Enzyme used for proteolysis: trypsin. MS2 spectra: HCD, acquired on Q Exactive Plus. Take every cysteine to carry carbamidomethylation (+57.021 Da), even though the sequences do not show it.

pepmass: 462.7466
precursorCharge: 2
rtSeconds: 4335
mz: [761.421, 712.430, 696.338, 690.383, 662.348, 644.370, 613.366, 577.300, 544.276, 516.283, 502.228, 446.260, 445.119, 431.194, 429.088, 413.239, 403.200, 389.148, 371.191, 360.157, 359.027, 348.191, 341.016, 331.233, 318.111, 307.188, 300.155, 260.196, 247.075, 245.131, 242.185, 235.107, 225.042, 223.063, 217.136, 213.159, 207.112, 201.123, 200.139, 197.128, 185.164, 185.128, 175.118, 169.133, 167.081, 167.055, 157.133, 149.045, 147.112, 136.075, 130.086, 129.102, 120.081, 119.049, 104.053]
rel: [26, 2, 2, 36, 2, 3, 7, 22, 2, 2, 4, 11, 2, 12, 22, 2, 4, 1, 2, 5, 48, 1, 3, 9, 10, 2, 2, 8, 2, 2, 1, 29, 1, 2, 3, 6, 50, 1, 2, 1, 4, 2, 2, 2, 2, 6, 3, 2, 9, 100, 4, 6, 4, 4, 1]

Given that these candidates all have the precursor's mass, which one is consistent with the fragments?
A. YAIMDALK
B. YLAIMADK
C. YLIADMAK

A

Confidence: almost certain
Labelled peaks:
Imm-Y: 136.075
a2: 207.112
y6: 690.383
b2: 235.107
y7: 761.421
y5: 577.300
internal AIMD: 431.194
y4: 446.260
internal MDA: 318.111
y1: 147.112
y3: 331.233
y2: 260.196
y1-H2O: 129.102
internal IMD: 360.157
y1-NH3: 130.086
internal AI-CO: 157.133
internal IM-CO: 217.136
internal AI: 185.128
internal DAL: 300.155
internal MD: 247.075
internal IM: 245.131
b3: 348.191
Imm-M: 104.053
y2-H2O: 242.185